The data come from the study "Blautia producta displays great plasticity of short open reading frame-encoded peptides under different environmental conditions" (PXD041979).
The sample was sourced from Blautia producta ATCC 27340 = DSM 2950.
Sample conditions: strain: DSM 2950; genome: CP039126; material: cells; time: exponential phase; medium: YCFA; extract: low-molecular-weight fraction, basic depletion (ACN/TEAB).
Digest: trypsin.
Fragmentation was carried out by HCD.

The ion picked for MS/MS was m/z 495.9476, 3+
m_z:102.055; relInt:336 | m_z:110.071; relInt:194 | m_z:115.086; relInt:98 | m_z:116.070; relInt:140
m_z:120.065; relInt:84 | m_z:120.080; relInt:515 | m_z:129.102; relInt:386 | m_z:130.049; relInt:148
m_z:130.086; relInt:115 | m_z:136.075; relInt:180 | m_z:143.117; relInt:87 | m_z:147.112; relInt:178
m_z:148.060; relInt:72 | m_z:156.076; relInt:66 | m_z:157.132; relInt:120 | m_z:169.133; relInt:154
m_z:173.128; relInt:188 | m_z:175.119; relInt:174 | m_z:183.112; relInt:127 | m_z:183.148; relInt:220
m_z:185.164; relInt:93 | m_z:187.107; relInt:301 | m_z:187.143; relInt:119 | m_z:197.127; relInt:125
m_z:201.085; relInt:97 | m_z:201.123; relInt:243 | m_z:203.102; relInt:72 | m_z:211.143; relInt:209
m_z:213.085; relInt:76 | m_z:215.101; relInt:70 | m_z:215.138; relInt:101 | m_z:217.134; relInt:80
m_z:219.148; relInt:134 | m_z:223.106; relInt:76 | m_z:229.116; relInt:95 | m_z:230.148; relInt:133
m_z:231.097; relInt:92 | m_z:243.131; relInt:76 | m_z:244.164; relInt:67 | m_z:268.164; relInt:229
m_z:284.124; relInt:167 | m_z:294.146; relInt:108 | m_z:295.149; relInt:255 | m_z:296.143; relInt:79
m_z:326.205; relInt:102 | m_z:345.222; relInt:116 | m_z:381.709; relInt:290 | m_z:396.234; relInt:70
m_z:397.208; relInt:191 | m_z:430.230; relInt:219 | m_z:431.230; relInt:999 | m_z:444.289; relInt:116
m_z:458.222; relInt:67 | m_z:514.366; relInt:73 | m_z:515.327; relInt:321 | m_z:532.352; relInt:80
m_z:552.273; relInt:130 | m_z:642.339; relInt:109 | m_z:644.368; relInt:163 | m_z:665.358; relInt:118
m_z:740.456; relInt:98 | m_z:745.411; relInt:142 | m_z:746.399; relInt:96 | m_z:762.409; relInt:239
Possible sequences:
  DKDVIAVTEAVVAR | 0.90
Modified residues: none
Formula: C64H112N18O22
Precursor error: +0.7 ppm
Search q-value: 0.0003
Species: Blautia producta
Precursor neutral mass: 1484.821 Da
Residues the ladder does not order: D1-V4, I5-A6, V12-A13
Peak annotations: 102.055 = Imm-E, 175.119 = y1, 345.222 = y3, 430.230 = a4, 444.289 = y4, 458.222 = b4, 515.327 = y5, 642.339 = b6, 644.368 = y6, 745.411 = y7